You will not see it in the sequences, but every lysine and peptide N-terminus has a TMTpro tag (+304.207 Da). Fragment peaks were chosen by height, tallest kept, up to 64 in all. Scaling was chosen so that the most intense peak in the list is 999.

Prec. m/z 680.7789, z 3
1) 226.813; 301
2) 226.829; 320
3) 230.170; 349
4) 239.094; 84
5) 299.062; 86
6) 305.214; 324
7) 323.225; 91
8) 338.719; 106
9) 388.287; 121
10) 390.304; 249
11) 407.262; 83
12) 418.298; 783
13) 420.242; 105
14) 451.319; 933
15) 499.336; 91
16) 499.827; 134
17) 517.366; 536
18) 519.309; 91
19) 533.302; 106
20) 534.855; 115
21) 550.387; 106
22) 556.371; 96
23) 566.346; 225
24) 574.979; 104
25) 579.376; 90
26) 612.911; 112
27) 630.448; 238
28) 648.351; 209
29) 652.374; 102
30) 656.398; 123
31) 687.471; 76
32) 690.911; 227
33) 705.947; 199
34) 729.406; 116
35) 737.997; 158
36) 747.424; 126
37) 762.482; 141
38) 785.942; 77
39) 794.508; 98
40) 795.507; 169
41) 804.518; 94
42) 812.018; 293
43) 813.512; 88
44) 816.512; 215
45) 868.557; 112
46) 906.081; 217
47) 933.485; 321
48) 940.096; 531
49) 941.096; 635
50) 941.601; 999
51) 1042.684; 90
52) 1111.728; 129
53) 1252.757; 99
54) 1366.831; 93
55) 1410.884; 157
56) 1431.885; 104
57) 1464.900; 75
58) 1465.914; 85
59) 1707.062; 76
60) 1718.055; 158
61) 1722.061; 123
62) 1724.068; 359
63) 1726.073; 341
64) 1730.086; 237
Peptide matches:
1. IVIGELLKDK (99%)
Precursor error: -1.3 ppm; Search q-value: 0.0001; Measured neutral mass: 2039.315 Da; Order not shown by the fragments: none
Peak identities:
- y1, 451.319
- b1, 418.298
- b2, 517.366
- cleaved tag, 305.214
- y9 2+, 812.018
- a1, 390.304
- b3, 630.448
- y2, 566.346
- b5, 816.512
- y7 2+, 705.947
- b9 2+, 795.507
- b8 2+, 737.997
- y7, 1410.884
- y8 2+, 762.482
- y3 2+, 499.827
- y4, 1111.728
- y5 2+, 612.911
- y4 2+, 556.371
- b7, 1042.684
- b4, 687.471

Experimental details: The digestion used trypsin. Mass spectrometer: Orbitrap Fusion Lumos.